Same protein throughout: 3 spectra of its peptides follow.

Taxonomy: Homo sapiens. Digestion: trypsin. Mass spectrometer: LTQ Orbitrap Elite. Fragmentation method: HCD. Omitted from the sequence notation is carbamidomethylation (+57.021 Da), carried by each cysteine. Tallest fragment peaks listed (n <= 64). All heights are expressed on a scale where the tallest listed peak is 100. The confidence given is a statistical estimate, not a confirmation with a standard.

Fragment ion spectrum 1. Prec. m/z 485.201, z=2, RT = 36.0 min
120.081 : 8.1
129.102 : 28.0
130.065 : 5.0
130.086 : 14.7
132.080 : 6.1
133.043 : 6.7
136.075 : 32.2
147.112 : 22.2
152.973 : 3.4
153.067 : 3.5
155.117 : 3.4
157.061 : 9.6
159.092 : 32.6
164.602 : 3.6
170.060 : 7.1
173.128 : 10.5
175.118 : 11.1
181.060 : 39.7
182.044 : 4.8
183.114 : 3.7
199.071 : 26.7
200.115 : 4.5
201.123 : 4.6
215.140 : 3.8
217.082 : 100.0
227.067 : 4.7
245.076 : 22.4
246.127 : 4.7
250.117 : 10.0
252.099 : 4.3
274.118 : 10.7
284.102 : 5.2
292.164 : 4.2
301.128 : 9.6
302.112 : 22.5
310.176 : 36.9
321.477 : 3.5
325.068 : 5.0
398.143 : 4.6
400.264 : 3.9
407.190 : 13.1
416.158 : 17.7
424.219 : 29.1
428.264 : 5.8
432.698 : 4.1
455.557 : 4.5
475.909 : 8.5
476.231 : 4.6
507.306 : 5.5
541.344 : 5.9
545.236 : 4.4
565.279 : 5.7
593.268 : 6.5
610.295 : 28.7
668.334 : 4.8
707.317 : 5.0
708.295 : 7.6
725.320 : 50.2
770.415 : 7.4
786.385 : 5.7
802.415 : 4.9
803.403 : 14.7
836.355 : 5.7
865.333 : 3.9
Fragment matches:
mz,ion
147.112,y(1)
310.176,y(2)
424.219,y(3)
610.295,y(4)
725.320,y(5)
245.076,b(2)
129.102,y(1)-H2O
130.086,y(1)-NH3
292.164,y(2)-H2O
407.190,y(3)-NH3
593.268,y(4)-NH3
707.317,y(5)-H2O
708.295,y(5)-NH3
836.355,y(6)-H2O
227.067,b(2)-H2O
217.082,a(2)
274.118,internal-DW-CO
301.128,internal-WN
302.112,internal-DW
136.075,Y immonium
159.092,W immonium
Suggested sequence: DEDWNYK
Probability correct: 99%
Other candidates: none in contention

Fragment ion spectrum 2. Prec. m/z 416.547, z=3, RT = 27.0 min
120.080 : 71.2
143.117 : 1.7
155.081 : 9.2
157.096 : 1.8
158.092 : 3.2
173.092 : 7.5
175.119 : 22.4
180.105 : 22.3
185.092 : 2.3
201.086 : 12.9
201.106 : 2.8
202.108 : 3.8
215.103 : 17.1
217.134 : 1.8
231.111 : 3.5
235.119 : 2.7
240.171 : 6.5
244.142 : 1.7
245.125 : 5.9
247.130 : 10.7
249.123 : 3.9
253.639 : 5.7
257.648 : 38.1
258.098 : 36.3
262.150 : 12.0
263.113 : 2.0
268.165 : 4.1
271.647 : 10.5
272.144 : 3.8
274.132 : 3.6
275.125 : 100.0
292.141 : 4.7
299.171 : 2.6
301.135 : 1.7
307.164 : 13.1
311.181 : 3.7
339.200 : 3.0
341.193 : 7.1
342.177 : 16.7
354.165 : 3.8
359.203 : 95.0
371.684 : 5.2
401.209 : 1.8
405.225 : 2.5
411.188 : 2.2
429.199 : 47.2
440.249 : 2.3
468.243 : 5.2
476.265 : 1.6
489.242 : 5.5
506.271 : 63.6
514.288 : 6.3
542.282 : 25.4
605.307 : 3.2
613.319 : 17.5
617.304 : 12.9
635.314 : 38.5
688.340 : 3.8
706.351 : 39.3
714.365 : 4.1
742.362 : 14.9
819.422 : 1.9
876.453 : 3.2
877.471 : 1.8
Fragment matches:
mz,ion
175.119,y(1)
262.150,y(2)
359.203,y(3)
180.105,y(3)^2
506.271,y(4)
253.639,y(4)^2
635.314,y(5)
706.351,y(6)
876.453,y(8)
275.125,b(2)
429.199,b(4)
215.103,b(4)^2
542.282,b(5)
271.647,b(5)^2
613.319,b(6)
307.164,b(6)^2
742.362,b(7)
371.684,b(7)^2
158.092,y(1)-NH3
244.142,y(2)-H2O
245.125,y(2)-NH3
341.193,y(3)-H2O
342.177,y(3)-NH3
489.242,y(4)-NH3
617.304,y(5)-H2O
688.340,y(6)-H2O
354.165,b(3)-H2O
411.188,b(4)-H2O
247.130,a(2)
514.288,a(5)
714.365,a(7)
155.081,internal-PG
157.096,internal-PS-CO
173.092,internal-AE-CO
185.092,internal-PS
201.086,internal-AE
235.119,internal-HP
268.165,internal-PGI
292.141,internal-HPG
339.200,internal-PGIA
405.225,internal-HPGI
468.243,internal-PGIAE
120.080,F immonium
Suggested sequence: HHPGIAEFPSR
Probability correct: 99%
Other candidates: none in contention

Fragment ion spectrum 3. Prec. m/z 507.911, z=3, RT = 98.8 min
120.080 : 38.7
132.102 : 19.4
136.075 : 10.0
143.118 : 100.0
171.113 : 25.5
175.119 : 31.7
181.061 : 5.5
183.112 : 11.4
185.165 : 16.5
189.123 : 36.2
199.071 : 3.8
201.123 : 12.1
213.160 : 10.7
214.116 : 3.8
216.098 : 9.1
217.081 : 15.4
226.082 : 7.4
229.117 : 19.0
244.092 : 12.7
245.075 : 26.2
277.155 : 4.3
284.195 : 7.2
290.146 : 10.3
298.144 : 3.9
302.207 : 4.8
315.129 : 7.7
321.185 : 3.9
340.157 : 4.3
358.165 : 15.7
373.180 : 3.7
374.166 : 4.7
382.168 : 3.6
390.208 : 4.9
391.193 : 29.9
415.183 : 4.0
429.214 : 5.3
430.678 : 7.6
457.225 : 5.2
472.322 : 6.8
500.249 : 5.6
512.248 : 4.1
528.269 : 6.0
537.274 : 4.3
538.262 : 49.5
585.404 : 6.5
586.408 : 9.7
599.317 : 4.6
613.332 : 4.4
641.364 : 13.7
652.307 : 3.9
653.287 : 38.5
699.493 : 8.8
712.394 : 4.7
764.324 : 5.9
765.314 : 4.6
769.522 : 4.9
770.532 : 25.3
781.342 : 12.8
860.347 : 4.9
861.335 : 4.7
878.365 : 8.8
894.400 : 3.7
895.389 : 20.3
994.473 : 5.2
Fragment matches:
mz,ion
175.119,y(1)
290.146,y(2)
391.193,y(3)
538.262,y(4)
653.287,y(5)
781.342,y(6)
895.389,y(7)
171.113,b(2)
284.195,b(3)
528.269,b(5)
373.180,y(3)-H2O
374.166,y(3)-NH3
764.324,y(6)-NH3
382.168,y(6)-H2O^2
878.365,y(7)-NH3
143.118,a(2)
199.071,internal-TN(deam)-H2O
201.123,internal-ID-CO
214.116,internal-VN
216.098,internal-QD-CO
217.081,internal-TN(deam)
229.117,internal-ID
244.092,internal-QD
245.075,internal-DE
120.080,F immonium
Suggested sequence: GLIDEVNQDFTN(deam)R
Probability correct: 99%
Other candidates: none in contention

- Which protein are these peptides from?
  Fibrinogen alpha chain (FGA, P02671).

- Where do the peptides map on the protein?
  DEDWNYK (57-63), GLIDEVNQDFTNR (72-84), HHPGIAEFPSR (563-573).

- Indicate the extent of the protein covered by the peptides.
  Coverage 4% (31/866 residues).